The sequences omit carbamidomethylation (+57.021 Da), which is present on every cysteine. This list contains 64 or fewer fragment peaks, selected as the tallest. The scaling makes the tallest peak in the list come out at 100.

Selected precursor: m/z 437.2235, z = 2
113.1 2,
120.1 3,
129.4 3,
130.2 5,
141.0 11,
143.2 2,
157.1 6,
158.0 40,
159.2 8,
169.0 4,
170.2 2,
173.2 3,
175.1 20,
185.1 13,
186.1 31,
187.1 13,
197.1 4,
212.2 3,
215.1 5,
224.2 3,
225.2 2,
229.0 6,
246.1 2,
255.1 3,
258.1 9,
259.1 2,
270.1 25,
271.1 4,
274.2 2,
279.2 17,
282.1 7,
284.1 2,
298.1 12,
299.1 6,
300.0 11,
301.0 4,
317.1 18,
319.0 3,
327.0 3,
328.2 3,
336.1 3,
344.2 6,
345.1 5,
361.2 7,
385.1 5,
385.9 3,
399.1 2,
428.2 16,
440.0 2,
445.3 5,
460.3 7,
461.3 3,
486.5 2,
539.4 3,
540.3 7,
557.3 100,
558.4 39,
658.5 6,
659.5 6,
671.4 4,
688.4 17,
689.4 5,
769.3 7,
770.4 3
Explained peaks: [(175.1, "y1+"), (361.2, "y2+"), (460.3, "y3+"), (557.3, "y4+"), (279.2, "y4++"), (688.4, "y5+"), (186.1, "b2+"), (317.1, "b3+"), (157.1, "y1-H2O+"), (540.3, "y4-NH3+"), (169.0, "b2-NH3+"), (300.0, "b3-NH3+"), (158.0, "a2+"), (428.2, "precursor-H2O++"), (558.4, "y4+ isotope"), (689.4, "y5+ isotope")]
Hits:
1) NAMPVWR (99%)
Modified residues: none; Formula: C39H60N12O9S; Calculated monoisotopic mass: 872.4327 Da; Backbone bonds with an ion: 5 of 6

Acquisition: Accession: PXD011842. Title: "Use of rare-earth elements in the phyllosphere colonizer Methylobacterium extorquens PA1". Organism of origin: Methylorubrum extorquens PA1. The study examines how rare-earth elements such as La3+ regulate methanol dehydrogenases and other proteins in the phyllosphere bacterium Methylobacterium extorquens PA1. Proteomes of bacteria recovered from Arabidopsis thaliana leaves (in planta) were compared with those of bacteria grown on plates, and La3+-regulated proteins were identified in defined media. Sample details: strain: PA1; material: bacterial cells. The protease here was trypsin. Run on Orbitrap Fusion, fragmented with HCD. Fragment m/z values are accurate only to about 0.5.